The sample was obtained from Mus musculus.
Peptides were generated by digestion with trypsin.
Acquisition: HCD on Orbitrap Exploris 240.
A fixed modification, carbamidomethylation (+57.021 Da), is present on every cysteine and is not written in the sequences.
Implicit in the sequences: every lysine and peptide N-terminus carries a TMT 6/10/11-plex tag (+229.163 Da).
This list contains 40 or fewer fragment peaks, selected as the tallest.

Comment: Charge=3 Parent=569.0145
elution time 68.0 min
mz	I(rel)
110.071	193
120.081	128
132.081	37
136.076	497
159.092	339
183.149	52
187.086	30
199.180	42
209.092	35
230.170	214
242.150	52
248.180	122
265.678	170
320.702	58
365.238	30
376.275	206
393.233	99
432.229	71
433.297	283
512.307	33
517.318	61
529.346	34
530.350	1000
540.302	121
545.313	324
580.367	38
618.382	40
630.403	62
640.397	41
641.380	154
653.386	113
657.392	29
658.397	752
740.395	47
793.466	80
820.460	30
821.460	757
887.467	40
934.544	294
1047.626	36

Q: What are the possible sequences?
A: DSLIYLLQPGK (prob. 0.99)

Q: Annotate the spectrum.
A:
| m/z | ion |
|---|---|
| 530.350 | y(3) |
| 821.460 | b(5) |
| 658.397 | b(4) |
| 136.076 | imm(Y) |
| 545.313 | b(3) |
| 934.544 | b(6) |
| 433.297 | y(2) |
| 230.170 | cleaved tag |
| 376.275 | y(1) |
| 265.678 | y(3)^2 |
| 641.380 | y(4)-17 |
| 793.466 | a(5) |
| 432.229 | b(2) |
| 630.403 | a(4) |
| 517.318 | a(3) |
| 242.150 | internal LQ |
| 640.397 | y(4)-18 |
| 1047.626 | b(7) |

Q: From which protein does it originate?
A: Thiamine pyrophosphokinase 1 (Tpk1, Q9R0M5), residues 159 to 169.

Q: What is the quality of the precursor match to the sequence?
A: Since the calculated m/z is 569.0149, the error works out to -0.6 ppm.